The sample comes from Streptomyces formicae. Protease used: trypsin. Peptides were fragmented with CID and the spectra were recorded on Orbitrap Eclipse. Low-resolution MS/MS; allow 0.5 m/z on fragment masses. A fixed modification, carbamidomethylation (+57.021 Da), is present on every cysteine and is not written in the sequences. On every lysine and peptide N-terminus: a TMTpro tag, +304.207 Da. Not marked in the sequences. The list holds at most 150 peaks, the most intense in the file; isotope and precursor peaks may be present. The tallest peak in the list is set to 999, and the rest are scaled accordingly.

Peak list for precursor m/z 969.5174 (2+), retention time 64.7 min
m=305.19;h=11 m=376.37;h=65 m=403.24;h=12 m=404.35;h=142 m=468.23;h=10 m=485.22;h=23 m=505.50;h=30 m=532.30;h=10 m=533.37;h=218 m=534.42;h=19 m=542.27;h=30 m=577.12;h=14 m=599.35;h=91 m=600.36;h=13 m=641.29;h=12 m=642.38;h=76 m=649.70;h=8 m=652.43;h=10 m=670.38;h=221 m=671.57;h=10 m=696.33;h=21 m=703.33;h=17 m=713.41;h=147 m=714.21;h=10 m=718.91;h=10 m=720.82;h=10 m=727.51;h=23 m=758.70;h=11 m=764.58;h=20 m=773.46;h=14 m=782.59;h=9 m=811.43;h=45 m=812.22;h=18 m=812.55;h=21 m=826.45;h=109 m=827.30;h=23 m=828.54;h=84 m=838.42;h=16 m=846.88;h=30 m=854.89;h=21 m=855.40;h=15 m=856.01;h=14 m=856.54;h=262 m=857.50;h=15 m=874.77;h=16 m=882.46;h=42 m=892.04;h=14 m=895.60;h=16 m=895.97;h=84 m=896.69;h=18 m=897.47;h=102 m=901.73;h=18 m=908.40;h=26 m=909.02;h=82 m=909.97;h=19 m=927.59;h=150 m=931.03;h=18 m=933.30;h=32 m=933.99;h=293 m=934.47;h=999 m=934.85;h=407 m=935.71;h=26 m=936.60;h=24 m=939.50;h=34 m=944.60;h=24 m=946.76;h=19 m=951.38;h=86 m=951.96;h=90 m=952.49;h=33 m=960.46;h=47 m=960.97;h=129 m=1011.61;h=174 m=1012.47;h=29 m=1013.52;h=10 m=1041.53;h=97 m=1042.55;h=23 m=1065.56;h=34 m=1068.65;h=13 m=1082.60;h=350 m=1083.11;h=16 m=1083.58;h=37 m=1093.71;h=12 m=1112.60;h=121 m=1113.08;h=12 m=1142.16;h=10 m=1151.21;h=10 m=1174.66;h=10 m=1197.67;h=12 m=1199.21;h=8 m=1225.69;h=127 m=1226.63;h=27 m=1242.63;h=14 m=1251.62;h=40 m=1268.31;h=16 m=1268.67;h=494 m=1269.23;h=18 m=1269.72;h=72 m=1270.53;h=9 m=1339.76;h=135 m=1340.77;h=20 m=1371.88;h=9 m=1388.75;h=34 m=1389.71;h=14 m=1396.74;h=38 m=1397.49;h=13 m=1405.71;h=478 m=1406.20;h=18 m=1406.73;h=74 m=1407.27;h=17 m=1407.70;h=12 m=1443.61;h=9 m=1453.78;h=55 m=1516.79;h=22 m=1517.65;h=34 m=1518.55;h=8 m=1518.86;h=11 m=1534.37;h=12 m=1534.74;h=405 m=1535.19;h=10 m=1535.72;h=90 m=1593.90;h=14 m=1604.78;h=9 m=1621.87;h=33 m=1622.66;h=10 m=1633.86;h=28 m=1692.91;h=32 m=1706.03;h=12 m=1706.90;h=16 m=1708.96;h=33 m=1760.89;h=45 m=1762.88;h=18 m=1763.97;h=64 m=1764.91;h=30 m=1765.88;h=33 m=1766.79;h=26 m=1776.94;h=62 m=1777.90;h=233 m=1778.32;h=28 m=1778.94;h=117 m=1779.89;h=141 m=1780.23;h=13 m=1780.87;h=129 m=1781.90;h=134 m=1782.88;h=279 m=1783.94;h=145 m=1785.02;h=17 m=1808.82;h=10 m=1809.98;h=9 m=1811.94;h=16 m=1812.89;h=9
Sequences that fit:
* VEHWANALNGGPAAAR (99%)
Modified residues: only the fixed ones
Molecular formula: C79[13C]7H133N25[15N]2O24
Precursor mass error: +0.5 ppm
Bond coverage: 14 of 15
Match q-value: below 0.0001
Fragment ions:
  376.37 a1
  404.35 b1
  485.22 y5
  505.50 a2
  533.37 b2
  534.42 b2 13C
  542.27 y6
  599.35 y7
  600.36 y7 13C
  642.38 a3
  670.38 b3
  671.57 b3 13C
  696.33 y8-NH3
  713.41 y8
  714.21 y8 13C
  826.45 y9
  827.30 y9 13C
  828.54 a4
  856.54 b4
  857.50 b4 13C
  897.47 y10
  927.59 b5
  1011.61 y11
  1012.47 y11 13C
  1041.53 b6
  1042.55 b6 13C
  1065.56 y12-NH3
  1082.60 y12
  1112.60 b7
  1225.69 b8
  1226.63 b8 13C
  1251.62 y13-NH3
  1268.67 y13
  1339.76 b9
  1340.77 b9 13C
  1388.75 y14-NH3
  1389.71 y14-NH3 13C
  1396.74 b10
  1405.71 y14
  1453.78 b11
  1516.79 y15-H2O
  1534.74 y15
  1621.87 b13
  1692.91 b14
  1763.97 b15
  1764.91 b15 13C